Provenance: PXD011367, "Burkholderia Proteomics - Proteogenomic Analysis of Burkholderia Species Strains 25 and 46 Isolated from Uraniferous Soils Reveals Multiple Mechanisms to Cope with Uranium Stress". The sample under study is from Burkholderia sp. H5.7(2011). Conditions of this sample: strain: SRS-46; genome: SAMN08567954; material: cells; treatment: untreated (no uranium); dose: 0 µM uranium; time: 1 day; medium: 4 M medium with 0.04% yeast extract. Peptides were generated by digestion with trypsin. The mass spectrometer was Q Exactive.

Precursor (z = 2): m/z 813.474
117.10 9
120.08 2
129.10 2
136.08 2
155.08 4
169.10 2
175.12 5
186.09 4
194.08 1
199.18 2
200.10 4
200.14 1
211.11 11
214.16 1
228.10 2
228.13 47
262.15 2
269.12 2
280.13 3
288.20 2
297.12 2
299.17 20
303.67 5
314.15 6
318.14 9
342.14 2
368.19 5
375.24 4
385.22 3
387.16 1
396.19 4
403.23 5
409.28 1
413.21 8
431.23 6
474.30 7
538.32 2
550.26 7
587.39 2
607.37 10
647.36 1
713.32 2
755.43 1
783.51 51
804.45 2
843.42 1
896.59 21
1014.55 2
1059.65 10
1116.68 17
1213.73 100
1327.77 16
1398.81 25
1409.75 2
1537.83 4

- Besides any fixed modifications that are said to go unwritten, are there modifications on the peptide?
  Negative.

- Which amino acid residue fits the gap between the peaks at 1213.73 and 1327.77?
  They sit 114.04 apart, and that matches asparagine (N) (residue mass 114.04).

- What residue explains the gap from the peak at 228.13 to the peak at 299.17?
  That is a gap of 71.04, so it matches alanine (A) (residue mass 71.04).

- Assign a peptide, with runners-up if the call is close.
  - VQANPGYLPVIVLSR (prob. 99%)

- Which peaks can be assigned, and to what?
  y1+ at 175.12, y2+ at 262.15, y3+ at 375.24, y4+ at 474.30, y5+ at 587.39, y7+ at 783.51, y8+ at 896.59, y9+ at 1059.65, y10+ at 1116.68, y11+ at 1213.73, y11++ at 607.37, y12+ at 1327.77, y13+ at 1398.81, b2+ at 228.13, b3+ at 299.17, b4+ at 413.21, y14-NH3++ at 755.43, b2-NH3+ at 211.11, b4-NH3+ at 396.19, b6-NH3+ at 550.26, b7-NH3+ at 713.32, a2+ at 200.14, int. PG at 155.08, int. AN at 186.09, int. QA at 200.10, int. NPG at 269.12, int. QAN at 314.15, int. PGY at 318.14, int. PVIV at 409.28, int. PGYL at 431.23, immonium Y at 136.08

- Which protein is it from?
  Phage tail assembly protein (WJ68_12375, A0A118Y978, Burkholderia ubonensis), residues 46 to 60.